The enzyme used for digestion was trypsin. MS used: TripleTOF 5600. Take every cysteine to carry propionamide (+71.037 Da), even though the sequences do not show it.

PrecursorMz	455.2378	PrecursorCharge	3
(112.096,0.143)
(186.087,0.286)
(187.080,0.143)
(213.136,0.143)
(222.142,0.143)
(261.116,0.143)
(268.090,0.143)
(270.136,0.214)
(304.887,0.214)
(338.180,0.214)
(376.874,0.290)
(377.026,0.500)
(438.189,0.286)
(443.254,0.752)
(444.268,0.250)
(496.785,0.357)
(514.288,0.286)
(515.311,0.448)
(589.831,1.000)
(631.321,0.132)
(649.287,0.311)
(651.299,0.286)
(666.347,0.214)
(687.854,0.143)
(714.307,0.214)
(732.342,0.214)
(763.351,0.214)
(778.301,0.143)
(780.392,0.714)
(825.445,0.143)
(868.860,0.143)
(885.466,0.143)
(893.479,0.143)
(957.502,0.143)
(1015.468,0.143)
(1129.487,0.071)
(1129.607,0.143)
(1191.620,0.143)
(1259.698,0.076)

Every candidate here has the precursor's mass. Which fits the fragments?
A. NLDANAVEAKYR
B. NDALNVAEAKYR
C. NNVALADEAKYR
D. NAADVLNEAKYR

Candidate D, NAADVLNEAKYR. The b and y ion matches total 2 for A, 2 for B, 2 for C and 6 for D.

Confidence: high, 99%
What each peak is: 338.18: y2, 666.35: y5, 780.39: y6, 893.48: y7, 496.79: y8 2+, 186.09: b2